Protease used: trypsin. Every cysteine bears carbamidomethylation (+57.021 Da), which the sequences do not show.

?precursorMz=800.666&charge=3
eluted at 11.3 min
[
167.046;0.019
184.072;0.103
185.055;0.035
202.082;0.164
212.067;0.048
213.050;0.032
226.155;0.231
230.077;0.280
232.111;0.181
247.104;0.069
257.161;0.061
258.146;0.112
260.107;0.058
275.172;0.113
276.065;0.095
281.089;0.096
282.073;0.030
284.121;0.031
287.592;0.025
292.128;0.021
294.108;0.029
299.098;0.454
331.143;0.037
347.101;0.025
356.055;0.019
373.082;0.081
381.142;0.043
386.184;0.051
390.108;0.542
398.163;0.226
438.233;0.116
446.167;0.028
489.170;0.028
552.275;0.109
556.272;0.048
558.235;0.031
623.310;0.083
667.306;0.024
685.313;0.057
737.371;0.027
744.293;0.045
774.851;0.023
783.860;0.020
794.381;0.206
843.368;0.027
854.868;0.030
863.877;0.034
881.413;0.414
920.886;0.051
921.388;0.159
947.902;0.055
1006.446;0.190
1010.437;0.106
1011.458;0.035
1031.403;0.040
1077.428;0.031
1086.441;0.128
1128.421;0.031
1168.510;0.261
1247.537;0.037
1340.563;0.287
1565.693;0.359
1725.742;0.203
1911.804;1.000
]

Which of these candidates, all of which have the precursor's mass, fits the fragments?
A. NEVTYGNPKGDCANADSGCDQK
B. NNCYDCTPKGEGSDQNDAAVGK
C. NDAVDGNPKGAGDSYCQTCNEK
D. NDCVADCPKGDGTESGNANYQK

D (NDCVADCPKGDGTESGNANYQK).

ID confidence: high, 99%
Explained peaks: 275.172 y2 | 438.233 y3 | 552.275 y4 | 623.310 y5 | 737.371 y6 | 794.381 y7 | 881.413 y8 | 1010.437 y9 | 1168.510 y11 | 1340.563 y13 | 1565.693 y15 | 1725.742 y16 | 920.886 y17(2+) | 1911.804 y18 | 230.077 b2 | 390.108 b3 | 489.170 b4 | 257.161 y2-18 | 258.146 y2-17 | 774.851 y15-17(2+) | 854.868 y16-17(2+) | 947.902 y18-17(2+) | 1077.428 y20-17(2+) | 212.067 b2-18 | 213.050 b2-17 | 373.082 b3-17 | 202.082 a2 | 226.155 internal PK | 232.111 internal CV-28 | 260.107 internal CV | 276.065 internal DC | 292.128 internal YQ | 331.143 internal CVA | 347.101 internal ADC | 386.184 internal CPK | 446.167 internal DCVA | 556.272 internal PKGDGT